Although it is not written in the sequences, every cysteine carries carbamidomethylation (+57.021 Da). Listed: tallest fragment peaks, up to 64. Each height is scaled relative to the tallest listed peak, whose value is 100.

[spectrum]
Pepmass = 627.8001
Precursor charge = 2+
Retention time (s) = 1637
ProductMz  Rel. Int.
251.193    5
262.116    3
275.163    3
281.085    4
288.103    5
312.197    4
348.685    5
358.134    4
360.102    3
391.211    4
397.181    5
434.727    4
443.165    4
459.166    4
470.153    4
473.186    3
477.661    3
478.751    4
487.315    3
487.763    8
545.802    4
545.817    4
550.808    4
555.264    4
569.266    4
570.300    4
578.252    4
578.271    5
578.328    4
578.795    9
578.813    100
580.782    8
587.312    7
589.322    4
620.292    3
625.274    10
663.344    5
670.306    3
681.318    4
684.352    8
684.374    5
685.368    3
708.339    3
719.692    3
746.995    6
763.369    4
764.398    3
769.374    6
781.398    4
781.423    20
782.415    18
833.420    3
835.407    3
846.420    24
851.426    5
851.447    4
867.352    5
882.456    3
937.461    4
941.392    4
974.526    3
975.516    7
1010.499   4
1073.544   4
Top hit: S[Phospho]LKDEDVLQK (99%)
Modified residues: phosphorylation on S1 | Backbone bonds with an ion: 4 of 9 | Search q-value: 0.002 | Protein: Very-long-chain enoyl-CoA reductase (TECR, Q9NZ01) | Position in protein: 58-67 | Order not fixed by the main ion series: S1-L2, D4-D6, L8-K10
Assignments:
* 578.813 = parent-H3PO4++
* 846.420 = y7
* 487.763 = y8++
* 769.374 = b7-H3PO4
* 867.352 = b7
* 1010.499 = b9-H3PO4
* 281.085 = b2
* 478.751 = y8-H2O++
* 882.456 = b8-H3PO4
* 974.526 = y8
* 670.306 = b6-H3PO4
* 360.102 = DED internal
* 487.315 = y4

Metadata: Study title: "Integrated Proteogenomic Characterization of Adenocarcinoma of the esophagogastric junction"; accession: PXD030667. Taxon: Homo sapiens. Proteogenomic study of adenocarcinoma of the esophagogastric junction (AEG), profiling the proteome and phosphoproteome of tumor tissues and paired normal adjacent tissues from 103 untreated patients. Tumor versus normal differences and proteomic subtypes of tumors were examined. Digestion of the proteins employed trypsin. Note that the instrument was autoflex.